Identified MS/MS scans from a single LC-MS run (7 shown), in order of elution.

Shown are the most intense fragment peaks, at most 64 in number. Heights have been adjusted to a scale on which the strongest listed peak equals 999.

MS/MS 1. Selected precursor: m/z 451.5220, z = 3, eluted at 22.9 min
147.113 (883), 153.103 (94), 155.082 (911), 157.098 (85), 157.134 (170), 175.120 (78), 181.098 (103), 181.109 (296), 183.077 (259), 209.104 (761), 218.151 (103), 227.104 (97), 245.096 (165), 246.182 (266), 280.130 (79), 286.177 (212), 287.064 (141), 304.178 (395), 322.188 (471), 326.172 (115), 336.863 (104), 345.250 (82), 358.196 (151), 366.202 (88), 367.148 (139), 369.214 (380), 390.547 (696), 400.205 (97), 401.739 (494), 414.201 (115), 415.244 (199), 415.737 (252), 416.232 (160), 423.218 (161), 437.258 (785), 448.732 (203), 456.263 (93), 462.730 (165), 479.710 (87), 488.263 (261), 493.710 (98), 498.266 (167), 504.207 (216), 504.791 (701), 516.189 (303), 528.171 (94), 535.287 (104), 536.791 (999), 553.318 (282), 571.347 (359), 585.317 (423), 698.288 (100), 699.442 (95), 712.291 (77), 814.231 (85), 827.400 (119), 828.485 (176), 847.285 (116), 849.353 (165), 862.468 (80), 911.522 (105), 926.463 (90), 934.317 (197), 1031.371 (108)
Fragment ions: 147.11 y1; 218.15 y2; 367.15 y3; 504.21 y4; 698.29 y6; 847.29 y7; 934.32 y8; 1031.37 y9; 516.19 y9++; 209.10 b2; 322.19 b3; 712.29 b7; 849.35 b8; 493.71 b9++; 304.18 b3-H2O; 488.26 b5-H2O; 181.11 a2; 369.21 ALPS internal; 528.17 PSC[+45.9877]GH internal
Peptide: HALPSC[+45.9877]GHHC[+45.9877]AK
Certainty: strong
Measured neutral mass: 1351.544 Da

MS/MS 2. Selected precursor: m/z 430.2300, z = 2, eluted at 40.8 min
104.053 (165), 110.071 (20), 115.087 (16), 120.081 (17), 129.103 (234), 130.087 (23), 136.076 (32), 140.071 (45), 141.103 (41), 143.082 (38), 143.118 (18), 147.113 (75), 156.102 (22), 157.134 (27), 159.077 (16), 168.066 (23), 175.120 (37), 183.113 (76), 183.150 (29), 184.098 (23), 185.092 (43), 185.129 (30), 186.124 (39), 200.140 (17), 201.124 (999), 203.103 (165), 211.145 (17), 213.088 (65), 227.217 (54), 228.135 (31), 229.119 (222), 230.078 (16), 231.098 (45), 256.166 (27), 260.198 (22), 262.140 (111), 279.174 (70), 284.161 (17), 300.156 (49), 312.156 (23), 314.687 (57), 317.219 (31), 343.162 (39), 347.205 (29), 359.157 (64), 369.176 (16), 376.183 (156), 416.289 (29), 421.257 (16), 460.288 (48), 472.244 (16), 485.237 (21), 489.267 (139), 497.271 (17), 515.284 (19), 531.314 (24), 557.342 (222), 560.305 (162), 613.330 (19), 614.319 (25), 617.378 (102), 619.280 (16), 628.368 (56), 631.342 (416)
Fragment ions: 147.11 y1; 262.14 y2; 376.18 y3; 489.27 y4; 560.31 y5; 631.34 y6; 229.12 b2; 300.16 b3; 129.10 y1-H2O; 130.09 y1-NH3; 359.16 y3-NH3; 472.24 y4-NH3; 613.33 y6-H2O; 614.32 y6-NH3; 201.12 a2; 115.09 AA-CO internal; 143.08 AA internal; 157.13 LA-CO internal; 185.13 LA internal; 200.14 LN-CO internal; 228.14 LN internal; 230.08 ND internal; 256.17 LAA internal; 343.16 LND internal
Peptide: DLAALNDK
Certainty: very strong
Molecular formula: C36H62N10O14
Calculated mass: 858.4447 Da
Intensity explained: 62%
Measured neutral mass: 858.445 Da

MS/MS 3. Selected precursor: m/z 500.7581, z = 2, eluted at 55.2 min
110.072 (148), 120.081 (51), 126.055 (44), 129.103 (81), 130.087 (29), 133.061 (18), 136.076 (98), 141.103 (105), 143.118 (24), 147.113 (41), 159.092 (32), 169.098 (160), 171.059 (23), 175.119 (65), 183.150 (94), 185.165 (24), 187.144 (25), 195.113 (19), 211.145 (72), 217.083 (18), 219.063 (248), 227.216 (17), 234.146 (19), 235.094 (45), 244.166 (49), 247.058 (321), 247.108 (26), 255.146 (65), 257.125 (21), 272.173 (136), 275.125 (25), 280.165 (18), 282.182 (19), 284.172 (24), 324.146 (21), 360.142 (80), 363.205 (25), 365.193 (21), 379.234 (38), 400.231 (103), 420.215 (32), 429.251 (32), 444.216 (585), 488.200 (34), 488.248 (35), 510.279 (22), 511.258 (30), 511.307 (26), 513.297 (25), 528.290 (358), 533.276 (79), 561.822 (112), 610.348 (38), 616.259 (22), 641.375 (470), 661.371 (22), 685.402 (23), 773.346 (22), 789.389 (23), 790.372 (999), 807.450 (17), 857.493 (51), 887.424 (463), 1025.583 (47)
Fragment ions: 175.12 y1; 272.17 y2; 400.23 y3; 528.29 y4; 641.38 y5; 790.37 y6; 887.42 y7; 444.22 y7++; 211.15 b2; 360.14 b3; 255.15 y2-NH3; 510.28 y4-H2O; 773.35 y6-NH3; 183.15 a2; 219.06 PC[+45.9877]-CO internal; 247.06 PC[+45.9877] internal; 257.13 QQ internal; 488.20 PC[+45.9877]IQ internal; 616.26 PC[+45.9877]IQQ internal
Peptide: IPC[+45.9877]IQQPR
Certainty: strong
Measured neutral mass: 999.502 Da

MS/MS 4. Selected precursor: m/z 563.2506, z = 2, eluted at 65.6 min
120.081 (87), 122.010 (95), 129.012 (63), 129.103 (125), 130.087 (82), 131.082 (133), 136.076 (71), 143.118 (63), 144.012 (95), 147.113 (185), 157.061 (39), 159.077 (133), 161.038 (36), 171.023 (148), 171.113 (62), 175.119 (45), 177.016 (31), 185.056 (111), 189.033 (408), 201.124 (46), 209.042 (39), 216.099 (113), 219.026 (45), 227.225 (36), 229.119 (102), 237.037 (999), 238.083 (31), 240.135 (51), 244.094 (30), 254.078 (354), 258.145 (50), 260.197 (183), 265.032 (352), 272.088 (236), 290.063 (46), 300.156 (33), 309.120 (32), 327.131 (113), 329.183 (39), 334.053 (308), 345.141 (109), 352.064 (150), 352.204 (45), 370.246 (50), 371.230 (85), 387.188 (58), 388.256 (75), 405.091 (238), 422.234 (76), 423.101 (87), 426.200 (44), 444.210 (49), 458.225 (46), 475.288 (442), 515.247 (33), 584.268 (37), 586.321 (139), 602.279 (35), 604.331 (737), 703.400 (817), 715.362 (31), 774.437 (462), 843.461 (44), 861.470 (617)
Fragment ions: 147.11 y1; 260.20 y2; 388.26 y3; 475.29 y4; 604.33 y5; 703.40 y6; 352.20 y6++; 774.44 y7; 861.47 y8; 265.03 b2; 352.06 b3; 423.10 b4; 129.10 y1-H2O; 130.09 y1-NH3; 370.25 y3-H2O; 371.23 y3-NH3; 586.32 y5-H2O; 843.46 y8-H2O; 422.23 y8-H2O++; 334.05 b3-H2O; 405.09 b4-H2O; 237.04 a2; 131.08 SA-CO internal; 143.12 AV-CO internal; 159.08 SA internal; 171.11 AV internal; 201.12 VE-CO internal; 216.10 SQ internal; 229.12 VE internal; 240.14 SAV-H2O internal; 258.15 SAV internal; 300.16 AVE internal; 327.13 ESQ-H2O internal; 329.18 SQL internal; 345.14 ESQ internal; 387.19 SAVE internal; 444.21 VESQ internal; 458.23 ESQL internal
Peptide: DC[+45.9877]SAVESQLK
Certainty: strong
Measured neutral mass: 1124.487 Da

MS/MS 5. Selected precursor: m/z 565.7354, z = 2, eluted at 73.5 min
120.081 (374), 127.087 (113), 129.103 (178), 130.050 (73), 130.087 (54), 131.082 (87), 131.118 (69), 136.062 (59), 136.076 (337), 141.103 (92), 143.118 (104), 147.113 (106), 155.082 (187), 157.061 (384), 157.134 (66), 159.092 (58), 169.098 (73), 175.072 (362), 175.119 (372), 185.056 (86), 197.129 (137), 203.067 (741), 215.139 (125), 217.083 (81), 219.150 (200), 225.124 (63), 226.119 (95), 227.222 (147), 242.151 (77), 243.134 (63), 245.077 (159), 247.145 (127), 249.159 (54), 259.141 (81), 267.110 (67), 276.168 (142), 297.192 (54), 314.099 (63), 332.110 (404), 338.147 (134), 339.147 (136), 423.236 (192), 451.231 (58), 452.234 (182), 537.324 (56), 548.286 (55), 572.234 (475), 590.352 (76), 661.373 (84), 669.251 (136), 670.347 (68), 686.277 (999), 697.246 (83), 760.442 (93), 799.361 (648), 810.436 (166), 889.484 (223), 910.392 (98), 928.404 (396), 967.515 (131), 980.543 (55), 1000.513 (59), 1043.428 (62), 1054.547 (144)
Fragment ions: 175.12 y1; 276.17 y2; 423.24 y3; 572.23 y4; 686.28 y5; 799.36 y6; 928.40 y7; 1043.43 y8; 203.07 b2; 332.11 b3; 259.14 y2-NH3; 669.25 y5-NH3; 910.39 y7-H2O; 185.06 b2-H2O; 314.10 b3-H2O; 175.07 a2; 215.14 EL-CO internal; 217.08 DE-CO internal; 225.12 EL-H2O internal; 243.13 EL internal; 245.08 DE internal; 120.08 immonium F
Peptide: SDELNC[+45.9877]FTR
Certainty: strong
Measured neutral mass: 1129.456 Da

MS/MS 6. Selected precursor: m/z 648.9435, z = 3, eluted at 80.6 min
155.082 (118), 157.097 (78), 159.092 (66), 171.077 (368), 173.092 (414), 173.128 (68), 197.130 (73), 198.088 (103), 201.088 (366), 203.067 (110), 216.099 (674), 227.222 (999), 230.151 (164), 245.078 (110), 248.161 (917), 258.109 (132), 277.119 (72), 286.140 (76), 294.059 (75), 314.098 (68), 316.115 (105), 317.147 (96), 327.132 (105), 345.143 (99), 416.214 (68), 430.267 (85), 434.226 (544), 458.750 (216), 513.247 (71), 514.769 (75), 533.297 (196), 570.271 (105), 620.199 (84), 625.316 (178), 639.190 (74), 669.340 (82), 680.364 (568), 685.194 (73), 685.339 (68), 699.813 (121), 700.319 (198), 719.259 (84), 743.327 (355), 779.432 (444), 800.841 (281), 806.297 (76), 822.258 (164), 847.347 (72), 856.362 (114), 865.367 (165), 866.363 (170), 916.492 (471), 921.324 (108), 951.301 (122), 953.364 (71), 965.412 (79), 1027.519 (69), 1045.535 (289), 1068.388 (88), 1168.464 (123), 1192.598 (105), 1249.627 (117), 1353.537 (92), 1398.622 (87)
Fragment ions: 248.16 y2; 434.23 y4; 533.30 y5; 680.36 y6; 779.43 y7; 916.49 y8; 458.75 y8++; 1045.54 y9; 1192.60 y10; 1249.63 y11; 625.32 y11++; 1398.62 y12; 699.81 y12++; 743.33 y13++; 800.84 y14++; 865.37 y15++; 216.10 b3; 345.14 b4; 230.15 y2-H2O; 416.21 y4-H2O; 1027.52 y9-H2O; 856.36 y15-H2O++; 198.09 b3-H2O; 327.13 b4-H2O; 317.15 a4; 157.10 VG internal; 173.09 AE-CO internal; 201.09 AE internal; 203.07 DS internal; 245.08 ED internal; 258.11 GAE internal; 277.12 FE internal; 286.14 VGE internal; 294.06 SC[+45.9877]G internal; 316.12 AED internal; 513.25 FEHV internal; 700.32 y12++ isotope
Peptide: SGAEDSC[+45.9877]GFEHVFVGETK
Certainty: strong
Measured neutral mass: 1943.809 Da

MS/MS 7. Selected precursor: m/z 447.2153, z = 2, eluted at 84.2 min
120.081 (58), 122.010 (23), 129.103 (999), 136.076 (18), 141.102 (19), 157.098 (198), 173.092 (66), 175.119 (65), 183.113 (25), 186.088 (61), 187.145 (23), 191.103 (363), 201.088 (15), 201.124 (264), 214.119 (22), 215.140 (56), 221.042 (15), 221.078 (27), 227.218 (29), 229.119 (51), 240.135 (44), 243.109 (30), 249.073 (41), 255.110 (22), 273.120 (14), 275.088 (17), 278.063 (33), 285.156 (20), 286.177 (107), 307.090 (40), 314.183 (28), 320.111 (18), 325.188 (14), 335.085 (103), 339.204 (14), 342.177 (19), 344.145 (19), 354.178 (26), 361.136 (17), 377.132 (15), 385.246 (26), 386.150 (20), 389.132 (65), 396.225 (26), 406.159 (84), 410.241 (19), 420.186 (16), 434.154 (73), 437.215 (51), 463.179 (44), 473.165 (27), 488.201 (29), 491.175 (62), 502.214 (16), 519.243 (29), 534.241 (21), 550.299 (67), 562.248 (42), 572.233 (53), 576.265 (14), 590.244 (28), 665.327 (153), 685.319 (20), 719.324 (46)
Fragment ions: 191.10 y2; 157.10 b2; 214.12 b3; 342.18 b5; 491.18 b6; 590.24 b7; 173.09 y2-H2O; 286.18 y3-H2O; 385.25 y4-H2O; 534.24 y5-H2O; 719.32 y8-H2O; 473.17 b6-H2O; 572.23 b7-H2O; 685.32 b8-H2O; 129.10 a2; 314.18 a5; 463.18 a6; 562.25 a7; 186.09 GGA internal; 187.15 LT-CO internal; 215.14 LT internal; 221.04 AC[+45.9877] internal; 221.08 C[+45.9877]V-CO internal; 249.07 C[+45.9877]V internal; 278.06 GAC[+45.9877] internal; 285.16 VGGA internal; 320.11 AC[+45.9877]V internal; 335.09 GGAC[+45.9877] internal; 377.13 GAC[+45.9877]V internal
Peptide: GVGGAC[+45.9877]VLTA
Certainty: strong
Measured neutral mass: 892.416 Da

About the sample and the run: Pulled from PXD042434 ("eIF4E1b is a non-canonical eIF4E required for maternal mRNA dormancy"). The origin of the sample is Danio rerio. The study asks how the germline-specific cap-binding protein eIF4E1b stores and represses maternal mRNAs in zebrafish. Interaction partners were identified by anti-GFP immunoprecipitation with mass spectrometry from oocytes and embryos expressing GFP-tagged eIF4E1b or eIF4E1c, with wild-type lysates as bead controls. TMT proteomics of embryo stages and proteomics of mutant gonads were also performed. The proteins underwent trypsin digestion. How were the ions fragmented? By HCD.